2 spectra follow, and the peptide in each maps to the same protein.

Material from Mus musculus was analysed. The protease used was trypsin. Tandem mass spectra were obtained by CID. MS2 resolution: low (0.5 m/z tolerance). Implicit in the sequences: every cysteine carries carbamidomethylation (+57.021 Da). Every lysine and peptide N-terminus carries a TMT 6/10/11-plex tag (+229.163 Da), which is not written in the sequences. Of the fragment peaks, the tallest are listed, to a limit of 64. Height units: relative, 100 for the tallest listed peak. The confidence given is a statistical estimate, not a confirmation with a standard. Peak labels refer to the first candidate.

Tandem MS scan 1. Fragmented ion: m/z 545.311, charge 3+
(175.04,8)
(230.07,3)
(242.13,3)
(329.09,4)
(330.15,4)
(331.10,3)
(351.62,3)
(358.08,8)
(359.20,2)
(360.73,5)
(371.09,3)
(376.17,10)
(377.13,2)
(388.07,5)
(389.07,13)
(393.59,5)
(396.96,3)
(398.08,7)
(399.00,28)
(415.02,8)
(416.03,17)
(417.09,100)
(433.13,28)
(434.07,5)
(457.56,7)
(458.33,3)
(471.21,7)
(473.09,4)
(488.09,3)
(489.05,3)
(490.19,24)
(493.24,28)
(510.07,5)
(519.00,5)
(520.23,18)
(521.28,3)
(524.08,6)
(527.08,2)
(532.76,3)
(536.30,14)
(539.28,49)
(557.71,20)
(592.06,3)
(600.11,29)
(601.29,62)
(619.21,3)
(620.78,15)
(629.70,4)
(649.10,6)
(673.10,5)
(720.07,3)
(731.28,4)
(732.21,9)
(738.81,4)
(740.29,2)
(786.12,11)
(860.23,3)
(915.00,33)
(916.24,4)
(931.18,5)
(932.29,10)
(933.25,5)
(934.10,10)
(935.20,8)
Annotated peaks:
m/z 376.17: y(1)
m/z 433.13: y(2)
m/z 520.23: y(3)
m/z 360.73: y(5)^2
m/z 493.24: b(7)^2
m/z 557.71: b(8)^2
m/z 601.29: b(9)^2
m/z 358.08: y(1)-18
m/z 620.78: b(10)-18^2
m/z 417.09: a(2)
m/z 539.28: p-18^3
m/z 377.13: y(1) isotope
m/z 434.07: y(2) isotope
m/z 521.28: y(3) isotope
Peptide matches:
1. NTVELQAESGK [0.99]

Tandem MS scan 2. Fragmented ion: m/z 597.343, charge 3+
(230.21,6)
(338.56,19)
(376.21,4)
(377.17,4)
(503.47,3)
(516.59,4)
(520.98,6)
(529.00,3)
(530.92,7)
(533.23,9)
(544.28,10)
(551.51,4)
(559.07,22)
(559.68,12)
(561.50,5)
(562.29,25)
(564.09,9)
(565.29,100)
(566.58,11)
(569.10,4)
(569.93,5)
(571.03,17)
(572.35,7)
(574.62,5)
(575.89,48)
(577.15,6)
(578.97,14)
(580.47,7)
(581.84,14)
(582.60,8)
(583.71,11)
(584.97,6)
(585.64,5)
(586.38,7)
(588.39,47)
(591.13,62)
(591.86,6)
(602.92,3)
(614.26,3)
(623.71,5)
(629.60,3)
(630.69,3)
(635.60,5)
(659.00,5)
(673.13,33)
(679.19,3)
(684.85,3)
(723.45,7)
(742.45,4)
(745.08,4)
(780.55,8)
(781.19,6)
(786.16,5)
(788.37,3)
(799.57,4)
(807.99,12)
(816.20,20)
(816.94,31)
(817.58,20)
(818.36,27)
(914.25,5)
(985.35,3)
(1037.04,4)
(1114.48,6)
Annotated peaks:
m/z 559.68: y(8)^2
m/z 544.28: b(3)
m/z 1114.48: b(8)
m/z 572.35: y(3)-17
m/z 673.13: b(4) or y(10)^2
Peptide matches:
1. NTVELQAESGKR [0.98]

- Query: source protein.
  Protein phosphatase 1G (Ppm1g, Q61074).

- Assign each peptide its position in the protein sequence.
  NTVELQAESGK (506-516), NTVELQAESGKR (506-517).

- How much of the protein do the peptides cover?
  Coverage by residue: 12 of 542 (2%).